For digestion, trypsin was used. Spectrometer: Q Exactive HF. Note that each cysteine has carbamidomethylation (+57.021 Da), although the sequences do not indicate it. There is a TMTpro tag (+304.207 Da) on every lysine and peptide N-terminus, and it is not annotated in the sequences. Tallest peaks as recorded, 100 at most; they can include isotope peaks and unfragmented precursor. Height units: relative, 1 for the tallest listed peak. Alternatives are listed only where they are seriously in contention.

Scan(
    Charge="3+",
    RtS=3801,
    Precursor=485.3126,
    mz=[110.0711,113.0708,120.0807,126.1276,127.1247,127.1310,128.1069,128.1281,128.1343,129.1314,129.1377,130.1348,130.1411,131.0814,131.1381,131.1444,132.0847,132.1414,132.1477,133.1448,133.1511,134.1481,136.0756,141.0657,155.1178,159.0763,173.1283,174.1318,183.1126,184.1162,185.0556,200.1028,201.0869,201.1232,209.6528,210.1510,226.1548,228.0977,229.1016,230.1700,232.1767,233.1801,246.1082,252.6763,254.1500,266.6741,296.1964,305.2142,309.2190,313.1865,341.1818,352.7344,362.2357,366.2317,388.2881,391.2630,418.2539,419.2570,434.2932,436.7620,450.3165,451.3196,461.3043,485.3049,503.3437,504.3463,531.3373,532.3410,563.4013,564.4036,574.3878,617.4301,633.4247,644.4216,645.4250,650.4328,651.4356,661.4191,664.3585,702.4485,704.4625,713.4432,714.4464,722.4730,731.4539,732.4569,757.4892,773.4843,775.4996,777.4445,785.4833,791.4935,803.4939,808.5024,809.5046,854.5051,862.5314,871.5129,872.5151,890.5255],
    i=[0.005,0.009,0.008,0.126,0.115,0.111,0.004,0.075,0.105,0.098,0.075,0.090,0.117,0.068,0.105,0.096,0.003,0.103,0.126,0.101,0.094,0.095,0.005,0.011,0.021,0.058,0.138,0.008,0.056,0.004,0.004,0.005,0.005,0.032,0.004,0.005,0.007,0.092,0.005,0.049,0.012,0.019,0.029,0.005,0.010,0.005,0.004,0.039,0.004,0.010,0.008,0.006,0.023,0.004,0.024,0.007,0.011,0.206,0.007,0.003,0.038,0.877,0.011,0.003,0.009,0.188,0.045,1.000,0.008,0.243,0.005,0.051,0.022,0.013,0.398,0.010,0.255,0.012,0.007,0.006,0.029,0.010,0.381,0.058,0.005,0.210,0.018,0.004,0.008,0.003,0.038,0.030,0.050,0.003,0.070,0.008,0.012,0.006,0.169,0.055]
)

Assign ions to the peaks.
451.3196 y(1), 564.4036 y(2), 651.4356 y(3), 722.4730 y(4), 809.5046 y(5), 362.2357 b(1), 419.2570 b(2), 532.3410 b(3), 645.4250 b(4), 732.4569 b(5), 803.4939 b(6), 890.5255 b(7), 434.2932 y(1)-NH3, 633.4247 y(3)-H2O, 704.4625 y(4)-H2O, 352.7344 y(4)-H2O++, 791.4935 y(5)-H2O, 714.4464 b(5)-H2O, 785.4833 b(6)-H2O, 872.5151 b(7)-H2O, 391.2630 a(2), 504.3463 a(3), 617.4301 a(4), 775.4996 a(6), 862.5314 a(7), 131.0814 internal SA-CO, 141.0657 internal SA-H2O, 159.0763 internal SA, 173.1283 internal IS-CO, 183.1126 internal IS-H2O, 201.1232 internal IS, 228.0977 internal SAS-H2O, 246.1082 internal SAS, 305.2142 intact tag, 126.1276 tag reporter, 127.1247 tag reporter, 127.1310 tag reporter, 128.1281 tag reporter, 128.1343 tag reporter, 129.1314 tag reporter, 129.1377 tag reporter, 130.1348 tag reporter, 130.1411 tag reporter, 131.1381 tag reporter, 131.1444 tag reporter, 132.1414 tag reporter, 132.1477 tag reporter, 133.1448 tag reporter, 133.1511 tag reporter, 134.1481 tag reporter, 132.0847 internal SA-CO isotope, 174.1318 internal IS-CO isotope, 184.1162 internal IS-H2O isotope, 229.1016 internal SAS-H2O isotope

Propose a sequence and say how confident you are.
* GGLISASIK (99%)

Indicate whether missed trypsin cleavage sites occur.
Missed cleavages: none.

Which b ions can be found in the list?
b1, b2, b3, b4, b5, b6 and b7.

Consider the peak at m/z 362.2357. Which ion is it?
m/z 362.2357 is labelled b(1), which refers to the first residue (G), charge 1+.

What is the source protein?
Calpain-5 (Capn5, Q8R4C0), residues 225 to 233.